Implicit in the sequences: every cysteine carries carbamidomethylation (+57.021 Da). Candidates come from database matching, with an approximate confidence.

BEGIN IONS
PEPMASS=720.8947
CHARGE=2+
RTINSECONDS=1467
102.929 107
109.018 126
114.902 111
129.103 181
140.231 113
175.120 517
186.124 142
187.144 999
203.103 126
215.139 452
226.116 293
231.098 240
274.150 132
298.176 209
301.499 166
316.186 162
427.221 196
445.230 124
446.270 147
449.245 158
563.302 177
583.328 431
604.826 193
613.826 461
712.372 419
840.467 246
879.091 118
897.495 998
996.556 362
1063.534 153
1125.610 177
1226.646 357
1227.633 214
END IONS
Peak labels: {"175.12": "y1", "186.12": "internal GK", "187.14": "a2", "203.10": "internal TE-CO", "215.14": "b2", "231.10": "internal TE", "298.18": "b3-H2O", "316.19": "b3", "427.22": "b4-H2O", "445.23": "b4", "446.27": "y4", "449.25": "y8++", "563.30": "y10++", "583.33": "y5", "604.83": "y11-H2O++", "613.83": "y11++", "712.37": "y6", "840.47": "y7", "897.50": "y8", "996.56": "y9", "1125.61": "y10", "1226.65": "y11"}
Possible identities:
1. TLTEVGKEHGLTR, probability 0.99
Elemental formula: C61H105N19O21
Error: +1.1 ppm
Bond coverage: 9 of 12
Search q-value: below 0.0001
Source protein: RNA polymerase sigma factor (OGH68_15070, A0ABY6I6P4)
Position in protein: 302-314
Organism: Streptomyces peucetius
Neutral mass: 1439.775 Da
Order not shown by the fragments: T1-L2, G10-T12

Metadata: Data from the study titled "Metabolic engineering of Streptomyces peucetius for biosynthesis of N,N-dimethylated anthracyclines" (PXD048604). The sample under study is from Streptomyces peucetius subsp. caesius. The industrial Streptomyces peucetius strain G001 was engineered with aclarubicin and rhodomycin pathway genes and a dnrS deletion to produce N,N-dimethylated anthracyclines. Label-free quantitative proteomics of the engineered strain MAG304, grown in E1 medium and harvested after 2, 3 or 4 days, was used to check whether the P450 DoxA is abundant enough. The peptides result from digestion with trypsin. The instrument in this experiment was Q Exactive HF; ions were fragmented by HCD.